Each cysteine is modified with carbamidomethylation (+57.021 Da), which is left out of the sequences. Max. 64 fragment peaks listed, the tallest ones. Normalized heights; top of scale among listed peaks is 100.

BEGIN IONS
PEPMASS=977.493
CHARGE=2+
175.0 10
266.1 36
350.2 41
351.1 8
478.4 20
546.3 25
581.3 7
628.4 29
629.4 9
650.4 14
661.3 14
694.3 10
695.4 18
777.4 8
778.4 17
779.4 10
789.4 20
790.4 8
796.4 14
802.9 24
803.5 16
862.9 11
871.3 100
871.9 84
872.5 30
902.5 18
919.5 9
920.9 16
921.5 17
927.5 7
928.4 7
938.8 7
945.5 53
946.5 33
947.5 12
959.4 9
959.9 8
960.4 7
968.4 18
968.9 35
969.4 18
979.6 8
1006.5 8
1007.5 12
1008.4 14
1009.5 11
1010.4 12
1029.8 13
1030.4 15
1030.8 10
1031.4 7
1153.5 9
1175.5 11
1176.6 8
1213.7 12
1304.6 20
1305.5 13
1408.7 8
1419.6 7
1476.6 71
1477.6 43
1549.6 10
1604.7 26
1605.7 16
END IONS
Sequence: IVHKGDECILKDNNE[Methyl]R (0.85) / anything else (0.15)
Calculated mass: 1952.9738 Da | Share of listed intensity explained: 49% | Source protein: Desmoplakin (DSP, P15924) | Organism: Homo sapiens | Neutral mass: 1952.971 Da
Fragment annotation:
871.3,y14++
1476.6,y12
1477.6,y12 isotope
350.2,b3
968.9,precursor-H2O++
1604.7,y13
546.3,y4
802.9,y13++
478.4,b4
789.4,y6
1304.6,y10
902.5,y7
921.5,b8-H2O
920.9,y15++
1605.7,y13 isotope
661.3,y5
650.4,b6
1305.5,y10 isotope
1175.5,y9
779.4,b7
175.0,y1
1408.7,b12
1176.6,y9 isotope
351.1,b3 isotope
790.4,y6 isotope
1419.6,y11

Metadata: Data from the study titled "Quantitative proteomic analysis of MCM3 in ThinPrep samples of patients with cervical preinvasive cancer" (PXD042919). The sample was taken from Homo sapiens. Pilot clinical proteomics study testing whether proteins measured in residual ThinPrep cervical cytology samples (notably MCM3 and EVPL) can discriminate women with no lesion (NILM), ASC-US and low-grade lesion or worse (≥LSIL). These runs are the label-free DDA shotgun analyses of individual patient ThinPrep samples, measured in monthly batches on two Orbitrap instruments; targeted PRM was used for quantification. Conditions of this sample: material: cervical cytology cells (ThinPrep liquid-based sample); method: Orbitrap Fusion, DDA. Digestion was done with trypsin. Fragments were measured at unit resolution, so match them within 0.5 m/z.